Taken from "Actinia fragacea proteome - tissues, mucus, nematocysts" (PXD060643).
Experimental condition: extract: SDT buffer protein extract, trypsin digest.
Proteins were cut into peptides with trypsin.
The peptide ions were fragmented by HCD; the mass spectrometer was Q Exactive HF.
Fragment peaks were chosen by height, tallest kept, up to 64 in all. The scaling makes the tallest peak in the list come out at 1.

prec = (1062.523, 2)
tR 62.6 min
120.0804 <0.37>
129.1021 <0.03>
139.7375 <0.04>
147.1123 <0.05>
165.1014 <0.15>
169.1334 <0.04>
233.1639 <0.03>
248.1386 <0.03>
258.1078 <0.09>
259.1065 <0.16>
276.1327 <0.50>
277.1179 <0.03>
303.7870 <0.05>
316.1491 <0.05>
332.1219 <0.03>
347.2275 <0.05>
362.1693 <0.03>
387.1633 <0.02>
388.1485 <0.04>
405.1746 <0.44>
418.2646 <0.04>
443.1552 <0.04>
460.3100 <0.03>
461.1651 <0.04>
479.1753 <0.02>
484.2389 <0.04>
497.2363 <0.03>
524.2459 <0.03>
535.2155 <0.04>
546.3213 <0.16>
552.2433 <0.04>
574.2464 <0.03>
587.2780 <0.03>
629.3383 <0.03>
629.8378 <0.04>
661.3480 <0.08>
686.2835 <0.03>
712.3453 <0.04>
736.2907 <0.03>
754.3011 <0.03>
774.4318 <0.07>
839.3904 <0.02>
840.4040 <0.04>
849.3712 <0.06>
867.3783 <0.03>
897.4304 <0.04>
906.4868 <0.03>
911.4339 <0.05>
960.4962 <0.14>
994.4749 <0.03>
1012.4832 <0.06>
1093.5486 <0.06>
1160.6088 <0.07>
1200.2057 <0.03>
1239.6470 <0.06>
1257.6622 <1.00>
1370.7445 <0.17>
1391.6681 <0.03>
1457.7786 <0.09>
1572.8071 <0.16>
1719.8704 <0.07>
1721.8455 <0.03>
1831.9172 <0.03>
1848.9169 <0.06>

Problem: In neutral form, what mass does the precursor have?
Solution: 2123.031 Da, where the mass equals 2 times (m/z − 1.00728).

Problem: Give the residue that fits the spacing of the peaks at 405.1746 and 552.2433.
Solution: Between the peaks lies a gap of 147.0687, matching phenylalanine (F), for which the residue mass is 147.0684.

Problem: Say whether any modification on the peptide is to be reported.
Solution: Yes. Modification entry: deamidation on N5.

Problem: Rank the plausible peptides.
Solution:
1) FQEFN(deam)SLPVTGELDQATVK - 99%

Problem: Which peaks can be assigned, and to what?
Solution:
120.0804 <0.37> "immonium F"
129.1021 <0.03> "y_1-H2O"
139.7375 <0.04> "?"
147.1123 <0.05> "y_1"
165.1014 <0.15> "?"
169.1334 <0.04> "?"
233.1639 <0.03> "?"
248.1386 <0.03> "a_2"
258.1078 <0.09> "int. QE"
259.1065 <0.16> "b_2-NH3"
276.1327 <0.50> "b_2"
277.1179 <0.03> "int. EF"
303.7870 <0.05> "?"
316.1491 <0.05> "int. N(deam)SL"
332.1219 <0.03> "?"
347.2275 <0.05> "y_3"
362.1693 <0.03> "?"
387.1633 <0.02> "b_3-H2O"
388.1485 <0.04> "b_3-NH3"
405.1746 <0.44> "b_3"
418.2646 <0.04> "y_4"
443.1552 <0.04> "?"
460.3100 <0.03> "?"
461.1651 <0.04> "?"
479.1753 <0.02> "int. EFN(deam)S"
484.2389 <0.04> "int. PVTGE"
497.2363 <0.03> "?"
524.2459 <0.03> "a_4"
535.2155 <0.04> "b_4-NH3"
546.3213 <0.16> "y_5"
552.2433 <0.04> "b_4"
574.2464 <0.03> "?"
587.2780 <0.03> "?"
629.3383 <0.03> "y_12++"
629.8378 <0.04> "y_12++ M+1"
661.3480 <0.08> "y_6"
686.2835 <0.03> "?"
712.3453 <0.04> "?"
736.2907 <0.03> "b_6-H2O"
754.3011 <0.03> "b_6"
774.4318 <0.07> "y_7"
839.3904 <0.02> "a_7"
840.4040 <0.04> "?"
849.3712 <0.06> "b_7-H2O"
867.3783 <0.03> "b_7"
897.4304 <0.04> "?"
906.4868 <0.03> "?"
911.4339 <0.05> "?"
960.4962 <0.14> "y_9"
994.4749 <0.03> "?"
1012.4832 <0.06> "?"
1093.5486 <0.06> "?"
1160.6088 <0.07> "y_11"
1200.2057 <0.03> "?"
1239.6470 <0.06> "y_12-H2O"
1257.6622 <1.00> "y_12"
1370.7445 <0.17> "y_13"
1391.6681 <0.03> "?"
1457.7786 <0.09> "y_14"
1572.8071 <0.16> "y_15"
1719.8704 <0.07> "y_16"
1721.8455 <0.03> "?"
1831.9172 <0.03> "?"
1848.9169 <0.06> "y_17"

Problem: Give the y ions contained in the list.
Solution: y1, y3, y4, y5, y6, y7, y9, y11, y12, y13, y14, y15, y16 and y17.

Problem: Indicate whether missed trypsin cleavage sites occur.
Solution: None.

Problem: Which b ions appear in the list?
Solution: b2, b3, b4, b6 and b7.